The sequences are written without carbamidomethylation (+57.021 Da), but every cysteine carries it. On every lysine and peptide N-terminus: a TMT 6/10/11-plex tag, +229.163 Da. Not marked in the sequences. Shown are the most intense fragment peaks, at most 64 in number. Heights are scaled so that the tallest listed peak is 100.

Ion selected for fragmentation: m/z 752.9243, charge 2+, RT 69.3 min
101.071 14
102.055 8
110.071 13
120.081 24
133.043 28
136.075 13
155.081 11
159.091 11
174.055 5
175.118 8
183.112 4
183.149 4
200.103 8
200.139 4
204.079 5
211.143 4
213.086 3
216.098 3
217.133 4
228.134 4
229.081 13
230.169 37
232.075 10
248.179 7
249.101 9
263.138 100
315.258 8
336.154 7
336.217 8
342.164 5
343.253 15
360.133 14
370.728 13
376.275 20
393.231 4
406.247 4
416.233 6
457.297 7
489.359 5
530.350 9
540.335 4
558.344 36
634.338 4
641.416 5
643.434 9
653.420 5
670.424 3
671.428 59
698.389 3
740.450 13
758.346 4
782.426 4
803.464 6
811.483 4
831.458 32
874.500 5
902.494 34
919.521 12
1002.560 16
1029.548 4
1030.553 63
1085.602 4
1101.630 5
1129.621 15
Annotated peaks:
y2 +PF 263.14
b1 +L 343.25
b2 +N 457.30
b3 +T 558.34
b4 +I 671.43
b5 +C 831.46
b6 +A 902.49
b7 +Q 1030.55
b8 +V 1129.62
b3-18 540.34
b4-18 653.42
a1 315.26
a3 530.35
a4 643.43
a5 803.46
a6 874.50
a7 1002.56
a8 1101.63
int(IP-28) 183.15
int(AQ) 200.10
int(QV-28) 200.14
int(CA-28) 204.08
int(IP) 211.14
int(NT) 216.10
int(QV) 228.13
int(CA) 232.08
int(CAQ) 360.13
imm(Q) 101.07
imm(F) 120.08
imm(C(cam)) 133.04
whole tag 230.17
Possible sequences:
- LNTICAQVIPF [very high]
PTMs: only the fixed ones
Formula: C66[13C]4H114N15[15N]O18S
Calculated monoisotopic mass: 1503.8322 Da
Matched intensity: 71%
Backbone bonds with an ion: 9 of 10
From protein: Transducin-like enhancer protein 1 (TLE1, Q04724)
Species: Homo sapiens
Observed mass: 1503.834 Da
Specificity: one end was not made by the enzyme

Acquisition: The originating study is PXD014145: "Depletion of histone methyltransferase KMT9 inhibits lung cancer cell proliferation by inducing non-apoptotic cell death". The sample is from Homo sapiens. The study asks what the histone methyltransferase KMT9 does in lung cancer cells. A549 lung adenocarcinoma cells were transfected with control siRNA or siRNA against KMT9alpha (4 replicates each), and proteomes were compared by TMT multiplexing alongside RNA-Seq and functional assays. Proteins were cut into peptides with trypsin. Fragmentation was carried out by HCD, with Q Exactive as the instrument.